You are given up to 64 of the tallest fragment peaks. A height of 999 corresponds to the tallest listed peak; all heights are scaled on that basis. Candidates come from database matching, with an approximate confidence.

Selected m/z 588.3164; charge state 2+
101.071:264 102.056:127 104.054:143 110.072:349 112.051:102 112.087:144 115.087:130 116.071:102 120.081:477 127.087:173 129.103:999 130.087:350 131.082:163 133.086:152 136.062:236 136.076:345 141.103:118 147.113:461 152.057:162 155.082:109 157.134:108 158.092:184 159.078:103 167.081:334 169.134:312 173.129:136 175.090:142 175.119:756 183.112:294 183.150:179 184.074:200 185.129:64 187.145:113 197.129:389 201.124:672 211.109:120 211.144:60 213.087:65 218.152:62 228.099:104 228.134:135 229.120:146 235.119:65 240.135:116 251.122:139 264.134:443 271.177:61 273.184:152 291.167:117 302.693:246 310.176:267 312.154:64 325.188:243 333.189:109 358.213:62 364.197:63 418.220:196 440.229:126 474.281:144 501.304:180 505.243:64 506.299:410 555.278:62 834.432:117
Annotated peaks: 147.113 is y1 +K, 310.176 is y2 +Y, 506.299 is y4 +PV, 834.432 is y7 +NVD, 229.120 is b2 +EV, 129.103 is y1-H2O, 130.087 is y1-NH3, 211.109 is b2-H2O, 102.056 is a1, 201.124 is a2, 312.154 is internal VDP, 136.076 is imm. Y
Top candidate: EVLNVDPVYK, 99%
Molecular formula: C54H86N12O17 | Calculated mass: 1174.6234 Da | Error: -4.4 ppm | Explained intensity: 31% | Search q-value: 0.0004 | Protein match: Fatty acid synthase subunit alpha (cel-1, V5IMT9) | Position in protein: 476-485 | Observed mass: 1174.618 Da

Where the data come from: This sample is of Neurospora crassa origin. Sample details: strain: FGSC 2489; genotype: wild type; medium: Vogel's salts, pre-grown on 2% sucrose; treatment: glucomannodextrins; dose: 2 mM; time: 2 minute; extract: IMAC phosphopeptide enrichment. Digestion: trypsin. The spectra were recorded on Q Exactive.